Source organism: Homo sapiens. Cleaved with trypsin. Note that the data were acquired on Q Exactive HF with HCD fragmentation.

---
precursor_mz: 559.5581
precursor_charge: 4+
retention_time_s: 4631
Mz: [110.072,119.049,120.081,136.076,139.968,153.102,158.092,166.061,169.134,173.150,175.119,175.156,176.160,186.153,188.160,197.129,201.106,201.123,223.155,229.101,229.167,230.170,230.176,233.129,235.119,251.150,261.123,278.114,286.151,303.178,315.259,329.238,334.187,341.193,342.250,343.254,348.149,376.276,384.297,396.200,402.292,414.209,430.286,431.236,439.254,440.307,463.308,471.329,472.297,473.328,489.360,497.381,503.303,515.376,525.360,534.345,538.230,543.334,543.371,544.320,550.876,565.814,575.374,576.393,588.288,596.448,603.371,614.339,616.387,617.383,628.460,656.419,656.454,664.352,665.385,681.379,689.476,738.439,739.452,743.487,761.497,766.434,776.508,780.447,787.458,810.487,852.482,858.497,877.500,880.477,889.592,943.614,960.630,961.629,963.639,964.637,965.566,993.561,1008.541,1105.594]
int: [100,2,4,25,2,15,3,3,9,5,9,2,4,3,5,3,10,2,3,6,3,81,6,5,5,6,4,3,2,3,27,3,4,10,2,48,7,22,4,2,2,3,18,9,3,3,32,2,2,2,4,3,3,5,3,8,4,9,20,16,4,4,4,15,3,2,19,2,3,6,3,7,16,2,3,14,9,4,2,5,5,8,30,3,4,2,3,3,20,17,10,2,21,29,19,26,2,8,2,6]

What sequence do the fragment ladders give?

The neutral mass of the precursor (m/z 559.5581, 4+) is 2234.203 Da.

We read the y series from the C-terminus, starting from water plus a proton (19.018):
y1 175.119: +156.101 = R
y2 303.178: +128.059 = Q
y3 431.236: +128.058 = Q
y4 544.320: +113.084 = L/I
y5 681.379: +137.059 = H
y6 780.447: +99.068 = V
y7 877.500: +97.053 = P
y8 1008.541: +131.041 = M
y9 1105.594: +97.053 = P
What remains between the final y ion and the whole peptide (MH+)? 1129.62 = a gap, not read here

From the N-terminus, the b series, with one proton (1.007) as its origin:
b1 343.254: +342.247 = L/I with the terminal +229.16
b2 440.307: +97.053 = P
b3 603.371: +163.064 = Y
b4 766.434: +163.063 = Y
b5 880.477: +114.043 = N
b6 993.561: +113.084 = L/I

Joining the ladders at b 993.561 and y 1105.594: 137.06 = H

Matched to [+229.1629]-IPYYNIHPMPVHLQQR, 2234.199 Da calc. The mass differences alone cannot distinguish L from I.

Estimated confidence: 0.99
Fragment assignments: {"110.072": "imm H", "136.076": "imm Y", "158.092": "y(1)-NH3", "175.119": "y(1)", "230.170": "cleaved tag", "286.151": "y(2)-NH3", "303.178": "y(2)", "315.259": "a(1)", "334.187": "internal PVH", "341.193": "y(5)^2", "343.254": "b(1)", "414.209": "y(3)-NH3", "431.236": "y(3)", "439.254": "y(7)^2", "440.307": "b(2)", "538.230": "internal PYYN", "544.320": "y(4)", "565.814": "b(7)^2", "575.374": "a(3)", "603.371": "b(3)", "614.339": "b(8)^2", "664.352": "y(5)-NH3", "681.379": "y(5)", "738.439": "a(4)", "766.434": "b(4)", "780.447": "y(6)", "852.482": "a(5)", "877.500": "y(7)", "880.477": "b(5)", "965.566": "a(6)", "993.561": "b(6)", "1008.541": "y(8)", "1105.594": "y(9)"}